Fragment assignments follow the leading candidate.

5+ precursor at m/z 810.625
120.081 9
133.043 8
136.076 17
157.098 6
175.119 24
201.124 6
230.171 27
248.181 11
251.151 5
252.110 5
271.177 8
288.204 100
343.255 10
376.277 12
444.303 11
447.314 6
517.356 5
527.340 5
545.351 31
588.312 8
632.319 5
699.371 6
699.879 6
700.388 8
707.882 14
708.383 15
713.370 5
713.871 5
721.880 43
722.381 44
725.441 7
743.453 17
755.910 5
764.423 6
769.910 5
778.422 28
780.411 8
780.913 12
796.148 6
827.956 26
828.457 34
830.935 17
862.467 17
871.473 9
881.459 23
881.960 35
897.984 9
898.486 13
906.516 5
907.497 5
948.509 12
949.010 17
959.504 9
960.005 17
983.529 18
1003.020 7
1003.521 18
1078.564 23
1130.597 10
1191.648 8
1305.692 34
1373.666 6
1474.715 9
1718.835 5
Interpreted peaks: 175.119 = y1; 288.204 = y2; 588.312 = y5; 983.529 = y9; 1130.597 = y10; 780.411 = y13++; 830.935 = y14++; 881.459 = y15++; 959.504 = y17++; 1003.020 = y18++; 343.255 = b1; 444.303 = b2; 545.351 = b3; 743.453 = b5; 906.516 = b6; 1078.564 = b8; 1191.648 = b9; 1305.692 = b10; 721.880 = b11++; 778.422 = b12++; 827.956 = b13++; 871.473 = b14++; 271.177 = y2-NH3; 527.340 = b3-H2O; 725.441 = b5-H2O; 713.370 = b11-NH3++; 769.910 = b12-NH3++; 862.467 = b14-H2O++; 897.984 = b15-H2O++; 948.509 = b16-H2O++; 949.010 = b16-NH3++; 517.356 = a3; 157.098 = int GV; 201.124 = int VT; 251.151 = int HL; 252.110 = int NH; 120.081 = F immonium; 133.043 = C(cam) immonium; 136.076 = Y immonium; 230.171 = cleaved tag; 713.871 = b11-NH3++ iso1; 722.381 = b11++ iso1; 780.913 = y13++ iso1; 828.457 = b13++ iso1; 881.960 = y15++ iso1; 898.486 = b15-H2O++ iso1; 960.005 = y17++ iso1
Peptide: (tmt)-LTTPTYGDLNHLVSATMSGVTTC(cam)LRFPGQLNADLR
Conf.: very strong, 99%
Modifications: a TMT 6/10/11-plex tag on the N-terminus and carbamidomethylation on C23
Molecular formula: C173[13C]4H287N48[15N]O55S2
Matched intensity: 85%
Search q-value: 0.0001
Order not shown by the fragments: P4-T5, G7-D8, A15-M17, G19-V20, C23-R25, P27-L30, N31-D33

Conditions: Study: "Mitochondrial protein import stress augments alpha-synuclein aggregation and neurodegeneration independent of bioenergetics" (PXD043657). Sample from Mus musculus. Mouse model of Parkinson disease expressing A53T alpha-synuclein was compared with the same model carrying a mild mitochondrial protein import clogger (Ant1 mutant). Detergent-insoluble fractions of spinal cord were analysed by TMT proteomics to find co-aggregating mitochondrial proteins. Experimental condition: material: spinal cord, Triton X-100 insoluble fraction; extract: 0.5% Triton X-100 insoluble fraction. The protease used was trypsin. The instrument in this experiment was Orbitrap Fusion Lumos.